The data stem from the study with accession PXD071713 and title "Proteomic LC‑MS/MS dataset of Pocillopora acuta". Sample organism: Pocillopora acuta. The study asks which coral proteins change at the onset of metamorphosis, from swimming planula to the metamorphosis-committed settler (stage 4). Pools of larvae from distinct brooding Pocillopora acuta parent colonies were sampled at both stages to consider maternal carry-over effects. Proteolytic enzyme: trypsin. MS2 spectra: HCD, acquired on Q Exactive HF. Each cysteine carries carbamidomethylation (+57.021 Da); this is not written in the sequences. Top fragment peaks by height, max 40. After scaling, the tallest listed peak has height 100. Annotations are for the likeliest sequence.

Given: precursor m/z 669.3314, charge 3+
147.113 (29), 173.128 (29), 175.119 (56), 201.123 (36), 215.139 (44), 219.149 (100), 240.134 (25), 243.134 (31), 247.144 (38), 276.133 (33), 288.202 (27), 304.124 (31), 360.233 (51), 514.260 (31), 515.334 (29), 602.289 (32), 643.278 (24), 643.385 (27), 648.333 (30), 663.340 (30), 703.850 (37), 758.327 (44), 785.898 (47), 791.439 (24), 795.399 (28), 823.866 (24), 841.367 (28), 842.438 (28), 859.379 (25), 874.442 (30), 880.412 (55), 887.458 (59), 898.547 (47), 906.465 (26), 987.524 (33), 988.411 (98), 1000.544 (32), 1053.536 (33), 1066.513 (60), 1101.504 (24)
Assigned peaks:
| m/z | ion |
|---|---|
| 175.119 | y1 +R |
| 795.399 | y7 |
| 1066.513 | y10 +GVD |
| 602.289 | y11 2+ +H |
| 823.866 | y16 2+ |
| 880.412 | y17 2+ +L |
| 247.144 | b2 +FV |
| 219.149 | a2 |
Top hit: FVLEDGAAHGVDSSDLAFR 90%
Formula: C88H132N24O30
Calculated monoisotopic mass: 2004.9541 Da
Precursor mass error: +9.1 ppm
Bond coverage: 6 of 18
Neutral mass: 2004.972 Da